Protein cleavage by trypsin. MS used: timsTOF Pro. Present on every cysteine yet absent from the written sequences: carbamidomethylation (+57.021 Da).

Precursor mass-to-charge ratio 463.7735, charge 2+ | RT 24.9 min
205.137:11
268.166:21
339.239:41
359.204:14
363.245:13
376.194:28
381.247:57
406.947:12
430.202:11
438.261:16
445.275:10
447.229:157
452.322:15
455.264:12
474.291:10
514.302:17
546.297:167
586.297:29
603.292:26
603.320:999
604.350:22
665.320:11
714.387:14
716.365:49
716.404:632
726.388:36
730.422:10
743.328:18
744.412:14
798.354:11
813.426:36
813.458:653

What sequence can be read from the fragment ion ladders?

Charge 2+ and m/z 463.7735 put the neutral mass of the precursor at 925.532 Da.

We read the y series from the C-terminus, starting from water plus a proton (19.018):
y? 376.194: +357.176 = a stretch that the mass alone does not identify
y? 447.229: +71.035 = A
y? 546.297: +99.068 = V
y? 603.320: +57.023 = G
y? 716.404: +113.084 = L/I
y? 813.458: +97.054 = P
From the final y ion to the whole peptide (MH+): 113.08 = L/I

So far the sequence reads LPLGVA(357.176 Da), with masses in place of the unread parts. Mass does not tell L from I, so L stands for either.

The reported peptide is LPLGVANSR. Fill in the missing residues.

The gap of 357.176 is NSR, calculated 357.176.
Calculated mass 925.535 Da; observed 925.532 Da.

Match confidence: high
Peaks accounted for:
268.17 internal PLG
376.19 y3
381.25 b4
430.20 y4-17
447.23 y4
455.26 parent-17^2
546.30 y5
586.30 y6-17
603.32 y6
716.40 y7
813.46 y8